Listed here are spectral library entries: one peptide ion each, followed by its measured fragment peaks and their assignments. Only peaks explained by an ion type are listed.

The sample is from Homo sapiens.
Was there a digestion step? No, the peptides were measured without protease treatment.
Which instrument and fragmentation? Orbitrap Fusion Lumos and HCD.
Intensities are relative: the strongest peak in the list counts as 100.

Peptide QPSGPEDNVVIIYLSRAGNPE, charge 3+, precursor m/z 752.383
136.076 20 "immonium Y"
155.081 2 "int GP"
184.108 2 "int NP-CO"
185.165 2 "int VI-CO"
199.181 4 "int II-CO"
208.108 3 "b2-H2O"
209.092 3 "b2-NH3"
212.103 5 "int NP"
213.160 2 "int VI"
226.119 3 "b2"
227.103 6 "y2-H2O"
227.176 2 "int II"
245.113 100 "y2"
249.160 5 "int IY-CO"
277.155 3 "int IY"
340.163 2 "int AGNP"
342.129 4 "y3-NH3"
353.145 3 "b4-NH3"
359.156 4 "y3"
487.215 2 "y5"
520.289 3 "int YLSR"
579.242 8 "b6-NH3"
643.317 12 "y6"
693.284 3 "b7-H2O"
694.266 4 "b7-NH3"
711.294 2 "b7"
713.323 2 "y7-NH3"
730.349 33 "y7"
807.324 4 "b8-H2O"
808.316 8 "b8-NH3"
825.339 18 "b8"
843.434 30 "y8"
875.960 8 "b16-H2O++"
876.467 12 "b16-H2O++ 13C"
886.443 2 "y16-NH3++"
906.396 7 "b9-H2O"
907.382 31 "b9-NH3"
911.476 3 "b17-H2O++"
911.982 3 "b17-H2O++ 13C"
924.406 23 "b9"
939.991 4 "b18-H2O++"
989.461 3 "y9-NH3"
997.012 30 "b19-H2O++"
1005.464 8 "b10-H2O"
1006.019 3 "b19++"
1006.499 50 "y9"
1023.475 23 "b10"
1102.547 3 "y10-NH3"
1118.547 6 "b11-H2O"
1119.579 28 "y10"
1136.559 11 "b11"
1231.642 2 "b12-H2O"
1232.665 19 "y11"
1249.640 3 "b12"
1331.735 3 "y12"
Conf.: very strong, 99%

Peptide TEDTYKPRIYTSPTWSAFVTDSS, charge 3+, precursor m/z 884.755
120.081 100 "immonium F"
136.076 49 "immonium Y"
157.097 6 "int SP-CO"
159.092 32 "immonium W"
171.076 11 "int TS-H2O"
173.128 6 "int VT-CO"
175.071 33 "y2-H2O"
183.113 6 "int VT-H2O"
185.092 10 "int SP"
189.087 9 "int TS"
193.082 44 "y2"
199.108 6 "int PT"
201.123 13 "int VT"
203.066 25 "int DS"
203.103 20 "a2"
217.082 42 "int DT"
219.113 6 "int AF"
219.149 15 "int FV-CO"
231.097 20 "b2"
247.144 8 "int FV"
286.103 6 "int TDS-H2O"
290.099 14 "y3-H2O"
298.139 9 "int VTD-H2O"
304.114 24 "int TDS"
306.144 6 "int SAF"
308.108 7 "y3"
316.150 6 "int VTD"
328.113 6 "b3-H2O"
346.124 15 "b3"
348.192 6 "int FVT"
391.146 18 "y4-H2O"
409.156 15 "y4"
429.162 11 "b4-H2O"
447.172 23 "b4"
508.225 7 "y5"
582.239 7 "a5"
592.226 14 "b5-H2O"
610.235 13 "b5"
718.389 9 "int PRIYTS"
728.364 9 "b12++"
818.405 19 "b14-H2O++"
827.411 33 "b14++"
911.451 10 "b15-H2O++"
920.456 12 "b15++"
920.952 15 "b15++ 13C"
954.961 39 "b16-H2O++"
963.964 21 "b16++"
990.478 37 "b17-H2O++"
999.485 54 "b17++"
1073.021 23 "b18++"
1073.521 40 "b18++ 13C"
1437.700 6 "b12-H2O"
1455.708 8 "b12"
Conf.: very strong, 99%

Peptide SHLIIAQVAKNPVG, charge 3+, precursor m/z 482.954
110.071 20 "immonium H"
169.134 17 "int PV-CO"
197.103 5 "a2"
197.128 4 "int PV"
200.103 10 "int AQ"
200.139 31 "int AK"
212.103 4 "int NP"
225.098 75 "b2"
243.144 4 "int KN"
272.160 22 "y3"
299.207 8 "int VAK"
311.171 7 "int NPV"
314.182 18 "int AKN"
318.197 16 "b6++"
320.172 4 "b3-H2O"
338.182 91 "b3"
382.226 7 "b7++"
386.203 18 "y4"
413.251 27 "int VAKN"
423.272 11 "a4"
431.761 10 "b8++"
451.266 94 "b4"
514.300 10 "y5"
531.329 13 "b10++"
536.358 6 "a5"
546.341 3 "b5-H2O"
564.351 75 "b5"
579.344 34 "b11-H2O++"
585.336 35 "y6"
588.349 100 "b11++"
607.395 4 "a6"
635.388 54 "b6"
636.871 3 "b12++"
684.404 19 "y7"
763.447 48 "b7"
795.439 6 "y8-NH3"
862.515 27 "b8"
933.551 61 "b9"
1061.651 7 "b10"
Conf.: very strong, 99%

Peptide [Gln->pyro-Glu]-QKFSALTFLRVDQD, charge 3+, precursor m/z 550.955
120.081 100 "immonium F"
134.045 21 "y1"
240.134 25 "b2"
244.093 12 "y2-H2O"
245.077 15 "y2-NH3"
360.103 5 "y3-NH3"
371.203 11 "b7-H2O++"
380.206 5 "b7++"
387.203 13 "b3"
438.216 4 "y7-NH3++"
484.288 23 "int LRVD"
527.261 14 "b5-H2O"
545.272 45 "b5"
588.334 6 "b10++"
615.273 15 "y5-NH3"
630.358 12 "a6"
632.302 14 "y5"
658.359 28 "b6"
686.377 6 "b12-H2O++"
695.380 13 "b12++"
728.359 22 "y6-NH3"
741.394 22 "b7-H2O"
745.386 30 "y6"
759.403 13 "b7"
875.428 17 "y7-NH3"
892.455 31 "y7"
976.478 6 "y8-NH3"
993.498 20 "y8"
Conf.: very strong, 99%

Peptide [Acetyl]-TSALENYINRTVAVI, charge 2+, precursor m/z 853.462
132.102 4 "y1"
136.076 10 "immonium Y"
143.118 23 "int VA-CO"
144.065 2 "b1"
171.113 23 "int VA"
201.123 4 "int TV"
213.087 25 "b2-H2O"
231.097 4 "b2"
231.170 26 "y2"
243.133 5 "int LE"
272.160 4 "int SAL"
274.139 6 "a3"
284.124 63 "b3-H2O"
302.134 100 "b3"
357.176 2 "int LEN"
384.235 4 "int INR"
415.218 56 "b4"
544.261 18 "b5"
594.288 4 "b10-NH3++"
602.803 12 "b10++"
644.322 12 "b11-H2O++"
644.819 13 "b11-H2O++ 13C"
653.323 2 "b11++"
658.301 7 "b6"
658.424 4 "y6"
754.456 2 "y7-H2O"
772.470 11 "y7"
821.367 27 "b7"
885.553 21 "y8"
934.448 6 "b8"
1048.614 11 "y9"
1162.659 23 "y10"
1204.598 9 "b10"
1273.690 5 "y11-H2O"
1274.694 7 "y11-H2O 13C"
1277.644 6 "a11"
1287.634 18 "b11-H2O"
1288.631 18 "b11-H2O 13C"
1291.698 21 "y11"
1305.643 23 "b11"
1376.719 16 "a12"
1404.711 20 "b12"
1447.753 14 "a13"
1458.717 2 "b13-NH3"
1475.748 42 "b13"
1476.750 45 "b13 13C"
Conf.: very strong, 99%